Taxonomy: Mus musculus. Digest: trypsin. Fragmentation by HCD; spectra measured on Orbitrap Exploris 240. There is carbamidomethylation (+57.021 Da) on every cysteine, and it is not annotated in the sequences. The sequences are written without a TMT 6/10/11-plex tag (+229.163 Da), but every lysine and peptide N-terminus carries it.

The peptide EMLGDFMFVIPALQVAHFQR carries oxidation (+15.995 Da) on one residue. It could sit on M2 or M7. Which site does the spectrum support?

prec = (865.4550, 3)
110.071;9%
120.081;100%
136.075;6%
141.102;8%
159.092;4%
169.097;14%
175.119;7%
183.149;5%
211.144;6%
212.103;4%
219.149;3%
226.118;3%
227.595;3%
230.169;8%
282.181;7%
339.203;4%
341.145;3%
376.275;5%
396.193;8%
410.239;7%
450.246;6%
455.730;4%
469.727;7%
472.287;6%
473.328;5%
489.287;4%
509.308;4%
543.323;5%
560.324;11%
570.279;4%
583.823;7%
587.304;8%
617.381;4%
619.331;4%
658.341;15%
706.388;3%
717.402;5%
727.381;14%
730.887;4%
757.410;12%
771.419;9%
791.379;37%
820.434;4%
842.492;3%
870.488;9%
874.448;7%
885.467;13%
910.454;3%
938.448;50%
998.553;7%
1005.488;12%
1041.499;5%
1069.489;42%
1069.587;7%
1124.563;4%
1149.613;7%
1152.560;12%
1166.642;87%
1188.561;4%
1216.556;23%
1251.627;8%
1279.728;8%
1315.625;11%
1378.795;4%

The site that agrees with b3 at 619.331, b5 at 791.379 and b6 at 938.448 is M2 and not M7. Localized to M2: EM[Oxidation]LGDFMFVIPALQVAHFQR.

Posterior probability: 99%
Annotated peaks:
110.071: imm. H
120.081: imm. F
141.102: int PA-CO
169.097: int PA
175.119: y1
183.149: int IP-CO
211.144: int IP
230.169: intact tag
282.181: int IPA
410.239: int PALQ
450.246: y3
509.308: int PALQV
570.279: y4-NH3
583.823: y10 2+
587.304: y4
619.331: b3
658.341: y5
727.381: b5-CH4SO
757.410: y6
791.379: b5
820.434: y14-NH3 2+
874.448: b6-CH4SO
885.467: y7
910.454: a6
938.448: b6
998.553: y8
1005.488: b7-CH4SO
1041.499: a7
1069.489: b7
1069.587: y9
1149.613: y10-NH3
1152.560: b8-CH4SO
1166.642: y10
1188.561: a8
1216.556: b8
1251.627: b9-CH4SO
1279.728: y11
1315.625: b9
1378.795: y12